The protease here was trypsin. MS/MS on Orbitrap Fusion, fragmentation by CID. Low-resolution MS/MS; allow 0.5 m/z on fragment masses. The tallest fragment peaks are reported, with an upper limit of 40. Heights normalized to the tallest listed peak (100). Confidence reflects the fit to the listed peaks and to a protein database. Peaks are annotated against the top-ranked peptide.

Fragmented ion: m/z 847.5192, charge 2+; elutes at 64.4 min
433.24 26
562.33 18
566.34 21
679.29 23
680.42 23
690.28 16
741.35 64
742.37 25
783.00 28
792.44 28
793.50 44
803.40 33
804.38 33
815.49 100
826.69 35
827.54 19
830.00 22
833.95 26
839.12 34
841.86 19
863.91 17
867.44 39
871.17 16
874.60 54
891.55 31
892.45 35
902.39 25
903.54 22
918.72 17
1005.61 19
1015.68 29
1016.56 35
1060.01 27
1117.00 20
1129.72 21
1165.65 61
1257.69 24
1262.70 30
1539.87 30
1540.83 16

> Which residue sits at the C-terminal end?
The residue is lysine (K).

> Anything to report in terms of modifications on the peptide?
Yes, the peptide carries a TMT 6/10/11-plex tag on the N-terminus and a TMT 6/10/11-plex tag on K11.

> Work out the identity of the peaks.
{"433.24": "y2 +GK(+229.16)", "562.33": "y3 +E", "690.28": "y4 +Q", "803.40": "y5 +L", "902.39": "y6 +V", "1015.68": "y7 +L", "566.34": "b3 +(+229.16)-AHQ", "679.29": "b4 +I", "792.44": "b5 +L", "891.55": "b6 +V"}

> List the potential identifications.
(+229.16)-AHQILVLQEGK(+229.16)
Reliability: 99%
Alternatives: none

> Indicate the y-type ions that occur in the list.
y2, y3, y4, y5, y6 and y7.

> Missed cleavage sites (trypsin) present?
There are none.

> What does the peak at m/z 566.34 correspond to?
The peak at m/z 566.34 is b3: the first 3 residues (AHQ), charge 1+.